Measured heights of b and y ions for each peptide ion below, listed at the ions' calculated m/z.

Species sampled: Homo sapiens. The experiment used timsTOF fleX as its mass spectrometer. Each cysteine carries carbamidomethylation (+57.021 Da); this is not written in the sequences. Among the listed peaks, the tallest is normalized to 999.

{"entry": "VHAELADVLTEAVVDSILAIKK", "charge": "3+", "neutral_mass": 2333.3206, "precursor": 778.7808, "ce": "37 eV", "ms2": [[772.529,186,"y7"],[835.431,88,"b8"],[887.556,557,"y8"],[893.022,230,"y17++"],[948.515,583,"b9"],[949.564,699,"y18++"],[986.624,999,"y9"],[1049.563,274,"b10"],[1049.604,451,"y20++"],[1085.693,566,"y10"],[1094.615,336,"b21++"],[1156.730,380,"y11"],[1386.820,300,"y13"]]}

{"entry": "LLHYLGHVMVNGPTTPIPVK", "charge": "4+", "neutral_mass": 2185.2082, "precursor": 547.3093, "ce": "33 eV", "ms2": [[834.462,545,"b7"],[909.540,659,"y9"],[933.531,772,"b8"],[1064.571,999,"b9"],[1163.639,908,"b10"]]}

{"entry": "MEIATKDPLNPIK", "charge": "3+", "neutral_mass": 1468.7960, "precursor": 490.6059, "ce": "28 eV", "ms2": [[605.810,999,"b11++"],[674.354,128,"b6"],[924.551,117,"y8"],[999.518,117,"b9"],[1025.599,776,"y9"],[1096.636,117,"y10"],[1113.561,457,"b10"]]}

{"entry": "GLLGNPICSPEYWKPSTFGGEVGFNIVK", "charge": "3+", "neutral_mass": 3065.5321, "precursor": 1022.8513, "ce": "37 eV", "ms2": [[912.461,666,"b9"],[962.531,441,"y9"],[1009.514,270,"b10"],[1024.501,999,"b18++"],[1078.047,648,"y19++"],[1138.556,225,"b11"],[1166.620,729,"y11"],[1201.578,225,"y21++"],[1354.700,558,"y13"]]}

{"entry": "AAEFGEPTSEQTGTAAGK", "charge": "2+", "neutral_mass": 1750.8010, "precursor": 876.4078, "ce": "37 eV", "ms2": [[605.257,430,"b6"],[803.357,707,"b8"],[890.389,645,"b9"],[949.458,553,"y10"],[1050.506,569,"y11"],[1147.559,999,"y12"]]}

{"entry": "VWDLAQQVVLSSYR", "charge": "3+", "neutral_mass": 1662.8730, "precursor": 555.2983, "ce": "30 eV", "ms2": [[841.420,802,"b7"],[940.489,999,"b8"],[951.526,164,"y8"],[1039.557,622,"b9"],[1150.621,426,"y10"]]}

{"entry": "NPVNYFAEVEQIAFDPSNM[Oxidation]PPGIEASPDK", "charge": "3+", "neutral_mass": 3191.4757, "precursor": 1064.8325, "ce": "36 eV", "ms2": [[728.343,178,"y14++"],[816.410,141,"y8"],[859.391,355,"y16++"],[894.909,460,"y17++"],[913.463,429,"y9"],[935.426,264,"b8"],[951.451,337,"y18++"],[1010.515,999,"y10"],[1015.480,392,"y19++"],[1034.494,282,"b9"],[1080.002,245,"y20++"],[1157.551,362,"y11"],[1163.537,141,"b10"]]}

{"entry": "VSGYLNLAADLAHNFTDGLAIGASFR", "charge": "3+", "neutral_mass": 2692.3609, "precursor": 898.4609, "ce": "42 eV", "ms2": [[844.426,883,"b16++"],[845.439,290,"y16++"],[938.471,616,"y18++"],[973.990,453,"y19++"],[1030.532,929,"y20++"],[1087.553,232,"y21++"],[1254.648,999,"y12"]]}